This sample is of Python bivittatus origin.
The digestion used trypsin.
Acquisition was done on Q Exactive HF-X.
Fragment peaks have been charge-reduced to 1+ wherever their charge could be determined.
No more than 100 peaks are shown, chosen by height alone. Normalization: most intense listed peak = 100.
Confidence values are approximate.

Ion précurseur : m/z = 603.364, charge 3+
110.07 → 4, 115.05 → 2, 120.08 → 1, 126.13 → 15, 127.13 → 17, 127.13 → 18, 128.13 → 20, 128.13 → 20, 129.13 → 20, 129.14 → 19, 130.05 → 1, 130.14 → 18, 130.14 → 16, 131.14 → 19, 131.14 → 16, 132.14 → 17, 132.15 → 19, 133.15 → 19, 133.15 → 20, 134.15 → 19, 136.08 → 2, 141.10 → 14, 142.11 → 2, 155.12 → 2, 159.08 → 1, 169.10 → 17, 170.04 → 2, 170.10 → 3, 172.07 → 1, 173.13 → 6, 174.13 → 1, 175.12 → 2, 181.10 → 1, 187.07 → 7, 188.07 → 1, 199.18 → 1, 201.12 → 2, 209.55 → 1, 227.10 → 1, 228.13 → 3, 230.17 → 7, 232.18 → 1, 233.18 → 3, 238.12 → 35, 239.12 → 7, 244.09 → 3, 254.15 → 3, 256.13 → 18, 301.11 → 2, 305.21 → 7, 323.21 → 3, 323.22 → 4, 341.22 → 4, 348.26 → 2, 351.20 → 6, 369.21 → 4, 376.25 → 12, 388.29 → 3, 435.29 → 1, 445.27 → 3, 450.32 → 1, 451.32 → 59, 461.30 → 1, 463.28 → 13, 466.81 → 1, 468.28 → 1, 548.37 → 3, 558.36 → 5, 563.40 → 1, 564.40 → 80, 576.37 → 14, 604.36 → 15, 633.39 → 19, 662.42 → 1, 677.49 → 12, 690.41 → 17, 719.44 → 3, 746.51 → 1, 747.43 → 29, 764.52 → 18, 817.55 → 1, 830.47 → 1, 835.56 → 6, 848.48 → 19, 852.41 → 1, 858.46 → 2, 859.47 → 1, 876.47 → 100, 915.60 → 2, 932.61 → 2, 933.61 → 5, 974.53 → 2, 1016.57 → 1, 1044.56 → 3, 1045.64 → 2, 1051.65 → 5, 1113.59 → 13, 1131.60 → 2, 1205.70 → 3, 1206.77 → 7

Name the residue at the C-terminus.
K, lysine.

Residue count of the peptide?
Length: 13 residues.

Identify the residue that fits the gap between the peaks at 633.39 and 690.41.
Difference 57.02, in line with glycine (G) (residue mass 57.02).

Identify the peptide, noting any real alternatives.
(tmtpro)-ASLGGGEPASIIK(tmtpro)
Conf.: secure
Next best: none

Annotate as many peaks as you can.
451.32 -> y1+ | 564.40 -> y2+ | 677.49 -> y3+ | 764.52 -> y4+ | 835.56 -> y5+ | 932.61 -> y6+ | 466.81 -> y6++ | 376.25 -> b1+ | 463.28 -> b2+ | 576.37 -> b3+ | 633.39 -> b4+ | 690.41 -> b5+ | 747.43 -> b6+ | 876.47 -> b7+ | 1044.56 -> b9+ | 1131.60 -> b10+ | 746.51 -> y4-H2O+ | 817.55 -> y5-H2O+ | 445.27 -> b2-H2O+ | 558.36 -> b3-H2O+ | 858.46 -> b7-H2O+ | 1113.59 -> b10-H2O+ | 348.26 -> a1+ | 435.29 -> a2+ | 548.37 -> a3+ | 662.42 -> a5+ | 719.44 -> a6+ | 848.48 -> a7+ | 1016.57 -> a9+ | 115.05 -> internal GG | 141.10 -> internal PA-CO | 159.08 -> internal AS | 169.10 -> internal PA | 172.07 -> internal GGG | 173.13 -> internal SL-CO | 187.07 -> internal GE | 201.12 -> internal SL | 227.10 -> internal EP | 228.13 -> internal LGG | 238.12 -> internal PAS-H2O | 244.09 -> internal GGE | 256.13 -> internal PAS | 301.11 -> internal GGGE | 369.21 -> internal PASI | 305.21 -> tag ion | 126.13 -> reporter | 127.13 -> reporter | 127.13 -> reporter | 128.13 -> reporter | 128.13 -> reporter | 129.13 -> reporter | 129.14 -> reporter | 130.14 -> reporter | 130.14 -> reporter | 131.14 -> reporter | 131.14 -> reporter | 132.14 -> reporter | 132.15 -> reporter | 133.15 -> reporter | 133.15 -> reporter | 134.15 -> reporter | 142.11 -> internal PA-CO 13C | 170.10 -> internal PA 13C | 174.13 -> internal SL-CO 13C | 188.07 -> internal GE 13C | 239.12 -> internal PAS-H2O 13C | 859.47 -> b7-H2O+ 13C

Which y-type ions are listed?
y1, y2, y3, y4, y5 and y6.